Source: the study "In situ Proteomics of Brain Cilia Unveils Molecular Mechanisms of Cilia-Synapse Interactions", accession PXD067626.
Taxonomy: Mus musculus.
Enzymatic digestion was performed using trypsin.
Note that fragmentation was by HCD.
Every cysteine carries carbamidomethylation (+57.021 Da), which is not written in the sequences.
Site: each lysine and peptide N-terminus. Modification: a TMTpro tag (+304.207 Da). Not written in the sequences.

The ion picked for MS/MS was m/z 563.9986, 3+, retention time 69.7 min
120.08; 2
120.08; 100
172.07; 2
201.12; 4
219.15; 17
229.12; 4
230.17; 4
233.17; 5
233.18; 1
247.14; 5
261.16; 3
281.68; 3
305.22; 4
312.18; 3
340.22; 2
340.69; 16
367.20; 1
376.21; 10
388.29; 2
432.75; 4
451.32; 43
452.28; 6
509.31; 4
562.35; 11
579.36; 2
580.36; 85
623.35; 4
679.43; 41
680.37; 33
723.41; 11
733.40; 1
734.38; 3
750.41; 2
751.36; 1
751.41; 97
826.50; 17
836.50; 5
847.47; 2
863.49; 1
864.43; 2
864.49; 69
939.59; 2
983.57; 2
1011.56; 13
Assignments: 451.32 [y1] | 580.36 [y2] | 679.43 [y3] | 340.22 [y3++] | 826.50 [y4] | 939.59 [y5] | 452.28 [b1] | 509.31 [b2] | 623.35 [b3] | 680.37 [b4] | 751.41 [b5] | 864.49 [b6] | 1011.56 [b7] | 562.35 [y2-H2O] | 281.68 [y2-H2O++] | 733.40 [b5-H2O] | 734.38 [b5-NH3] | 847.47 [b6-NH3] | 723.41 [a5] | 836.50 [a6] | 983.57 [a7] | 172.07 [int GN] | 201.12 [int VE-CO] | 219.15 [int FV-CO] | 229.12 [int VE] | 233.17 [int LF-CO] | 247.14 [int FV] | 261.16 [int LF] | 120.08 [imm F] | 305.22 [cleaved tag]
Proposed peptide: FGNGALFVEK
Estimated probability: 99%
Not ruled out: n/a
Formula: C67[13C]14H126N14[15N]4O20
Calculated mass: 1688.9747 Da
Explained intensity: 92%
Backbone bonds with an ion: 9 of 9
Neutral mass: 1688.974 Da
Cleavage: one end was not made by the enzyme
Residues whose order the peaks leave open: none